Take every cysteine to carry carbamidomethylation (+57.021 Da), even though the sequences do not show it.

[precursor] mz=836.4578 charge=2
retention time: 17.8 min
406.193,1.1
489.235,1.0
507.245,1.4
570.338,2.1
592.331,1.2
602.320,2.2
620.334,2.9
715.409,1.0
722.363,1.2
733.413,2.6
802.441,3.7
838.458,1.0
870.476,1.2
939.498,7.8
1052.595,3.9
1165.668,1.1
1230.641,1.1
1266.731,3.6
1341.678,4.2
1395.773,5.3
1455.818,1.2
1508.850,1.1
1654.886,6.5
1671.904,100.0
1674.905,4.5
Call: YLETLLHSQQQLAK (99%)
Precursor error: +1.1 ppm
Matched intensity: 89%
Protein: Sorting nexin-1 (Snx1, Q9WV80)
Residues: 496-509
Taxon: Mus musculus
Interpreted peaks: 406.193 [b3]; 489.235 [b4-H2O]; 507.245 [b4]; 592.331 [a5]; 602.320 [b5-H2O]; 620.334 [b5]; 715.409 [y6]; 733.413 [b6]; 802.441 [y7]; 870.476 [b7]; 939.498 [y8]; 1052.595 [y9]; 1165.668 [y10]; 1266.731 [y11]; 1341.678 [b11]; 1395.773 [y12]; 1508.850 [y13]; 1671.904 [parent]

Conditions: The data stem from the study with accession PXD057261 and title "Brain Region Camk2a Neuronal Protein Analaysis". In terms of species, the sample is from Mus musculus. Digestion protease: trypsin. The instrument in this experiment was timsTOF Pro.